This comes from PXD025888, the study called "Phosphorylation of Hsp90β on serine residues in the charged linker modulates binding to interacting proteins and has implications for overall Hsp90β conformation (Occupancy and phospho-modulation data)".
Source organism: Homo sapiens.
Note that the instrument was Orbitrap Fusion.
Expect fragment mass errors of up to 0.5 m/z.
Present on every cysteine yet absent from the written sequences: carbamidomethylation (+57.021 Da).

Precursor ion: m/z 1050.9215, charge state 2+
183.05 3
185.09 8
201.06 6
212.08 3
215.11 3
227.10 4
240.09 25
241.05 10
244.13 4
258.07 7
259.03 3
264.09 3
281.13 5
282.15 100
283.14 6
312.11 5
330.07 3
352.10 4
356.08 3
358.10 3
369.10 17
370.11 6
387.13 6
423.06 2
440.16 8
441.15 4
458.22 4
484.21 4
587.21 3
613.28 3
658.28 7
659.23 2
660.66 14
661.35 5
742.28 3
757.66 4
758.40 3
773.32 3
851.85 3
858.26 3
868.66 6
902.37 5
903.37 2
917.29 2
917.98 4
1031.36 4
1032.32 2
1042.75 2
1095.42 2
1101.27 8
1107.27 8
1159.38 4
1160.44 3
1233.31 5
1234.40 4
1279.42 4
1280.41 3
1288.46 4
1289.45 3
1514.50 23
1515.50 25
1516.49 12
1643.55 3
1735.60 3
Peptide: EQEAEPEEQEEDSSSDPR(+10.01)
Conf.: 99%
Elemental formula: C75[13C]6H123N19[15N]4O42
Theoretical neutral mass: 2099.8279 Da
Precursor mass error: +0.3 ppm
Protein: Microfibrillar-associated protein 1 (MFAP1, P55081)
Protein positions: 68-85
Observed mass: 2099.828 Da
Residues the ladder does not order: E1-Q2, P6-E7, S15-D16
Peak assignments:
| m/z | ion |
|---|---|
| 185.09 | y1+ |
| 240.09 | b2-H2O+ |
| 258.07 | b2+ |
| 264.09 | y2-H2O+ |
| 282.15 | y2+ |
| 369.10 | b3-H2O+ |
| 387.13 | b3+ |
| 440.16 | b4-H2O+ |
| 458.22 | b4+ |
| 484.21 | y4+ |
| 587.21 | b5+ |
| 658.28 | y6+ |
| 659.23 | y6+ isotope |
| 773.32 | y7+ |
| 902.37 | y8+ |
| 903.37 | y8+ isotope |
| 1031.36 | y9+ |
| 1032.32 | y9+ isotope |
| 1159.38 | y10+ |
| 1160.44 | y10+ isotope |
| 1288.46 | y11+ |
| 1289.45 | y11+ isotope |
| 1514.50 | y13+ |
| 1515.50 | y13+ isotope |
| 1643.55 | y14+ |